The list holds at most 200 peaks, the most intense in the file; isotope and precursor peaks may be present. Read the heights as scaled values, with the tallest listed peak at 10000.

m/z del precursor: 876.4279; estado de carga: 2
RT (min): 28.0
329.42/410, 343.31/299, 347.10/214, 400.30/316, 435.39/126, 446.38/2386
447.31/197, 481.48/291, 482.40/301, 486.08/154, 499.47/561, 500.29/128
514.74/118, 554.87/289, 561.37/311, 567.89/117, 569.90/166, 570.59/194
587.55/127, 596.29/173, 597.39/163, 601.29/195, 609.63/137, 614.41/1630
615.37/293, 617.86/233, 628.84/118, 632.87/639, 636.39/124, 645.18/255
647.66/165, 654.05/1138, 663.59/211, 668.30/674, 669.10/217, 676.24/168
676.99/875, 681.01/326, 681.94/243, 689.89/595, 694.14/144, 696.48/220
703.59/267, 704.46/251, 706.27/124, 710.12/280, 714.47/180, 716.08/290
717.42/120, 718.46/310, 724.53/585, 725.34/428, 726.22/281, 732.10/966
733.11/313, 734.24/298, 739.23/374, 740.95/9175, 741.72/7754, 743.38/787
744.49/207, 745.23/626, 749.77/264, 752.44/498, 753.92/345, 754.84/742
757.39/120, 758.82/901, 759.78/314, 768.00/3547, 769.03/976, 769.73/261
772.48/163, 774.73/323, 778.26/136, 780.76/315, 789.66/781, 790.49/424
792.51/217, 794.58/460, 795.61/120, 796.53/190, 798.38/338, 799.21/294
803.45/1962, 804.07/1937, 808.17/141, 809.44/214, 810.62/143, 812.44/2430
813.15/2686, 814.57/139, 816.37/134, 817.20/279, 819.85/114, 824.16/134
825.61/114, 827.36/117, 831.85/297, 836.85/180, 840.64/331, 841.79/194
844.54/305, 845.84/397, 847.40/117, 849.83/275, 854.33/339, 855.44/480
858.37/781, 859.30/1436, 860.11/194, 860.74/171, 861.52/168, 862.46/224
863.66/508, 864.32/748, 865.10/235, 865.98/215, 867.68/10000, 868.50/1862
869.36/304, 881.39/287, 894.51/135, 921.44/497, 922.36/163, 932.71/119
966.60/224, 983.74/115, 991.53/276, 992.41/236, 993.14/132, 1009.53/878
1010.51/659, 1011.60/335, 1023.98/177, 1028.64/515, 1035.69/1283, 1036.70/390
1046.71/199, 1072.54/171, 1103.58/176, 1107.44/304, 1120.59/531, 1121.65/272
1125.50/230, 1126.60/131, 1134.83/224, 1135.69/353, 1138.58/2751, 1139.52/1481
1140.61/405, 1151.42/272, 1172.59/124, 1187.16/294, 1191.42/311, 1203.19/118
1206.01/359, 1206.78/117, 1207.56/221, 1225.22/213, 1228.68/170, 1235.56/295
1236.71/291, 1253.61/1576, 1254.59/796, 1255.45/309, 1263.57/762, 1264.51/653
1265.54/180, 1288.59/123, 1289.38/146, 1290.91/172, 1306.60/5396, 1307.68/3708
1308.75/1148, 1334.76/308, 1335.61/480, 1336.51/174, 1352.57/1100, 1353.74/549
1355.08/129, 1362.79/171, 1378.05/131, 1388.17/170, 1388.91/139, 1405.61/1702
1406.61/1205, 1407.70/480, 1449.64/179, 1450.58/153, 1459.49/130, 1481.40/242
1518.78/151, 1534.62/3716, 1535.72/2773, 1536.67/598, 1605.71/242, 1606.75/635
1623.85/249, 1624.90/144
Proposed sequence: [+57.0215]-VDKVDEERYDVEAK, 90%
Molecular formula: C74H118N20O29; Calculated mass: 1750.8374 Da; Error: +2.2 ppm; Bond coverage: 11 of 13; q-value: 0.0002; Protein: Troponin I, cardiac muscle (Tnni3, P48787); Taxon: Mus musculus; Observed mass: 1750.841 Da
Peak annotations: 347.10 [y3], 400.30 [b3], 446.38 [y4], 447.31 [y4 13C], 482.40 [b4-NH3], 561.37 [y5], 614.41 [b5], 615.37 [b5 13C], 654.05 [b10(2+)], 676.99 [y11(2+)], 732.10 [y12-H2O(2+)], 740.95 [y12(2+)], 743.38 [b6], 744.49 [b6 13C], 768.00 [b12(2+)], 803.45 [b13(2+)], 854.33 [b7-H2O], 855.44 [b7-NH3], 862.46 [y7-H2O], 867.68 [precursor-H2O(2+)], 991.53 [y8-H2O], 1009.53 [y8], 1028.64 [b8], 1120.59 [y9-H2O], 1138.58 [y9], 1139.52 [y9 13C], 1235.56 [y10-H2O], 1253.61 [y10], 1254.59 [y10 13C], 1306.60 [b10], 1307.68 [b10 13C], 1335.61 [y11-NH3], 1336.51 [y11-NH3 13C], 1352.57 [y11], 1353.74 [y11 13C], 1405.61 [b11], 1406.61 [b11 13C], 1534.62 [b12], 1535.72 [b12 13C], 1605.71 [b13]

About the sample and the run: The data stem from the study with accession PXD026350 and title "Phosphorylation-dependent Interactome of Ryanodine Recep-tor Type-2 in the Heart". Sampled organism(s): Mus musculus. Experimental condition: material: heart ventricle lysate; treatment: no antibody (beads only). Cleaved with trypsin. Run on LTQ Orbitrap Discovery, fragmented with CID. Fragment m/z values are accurate only to about 0.5.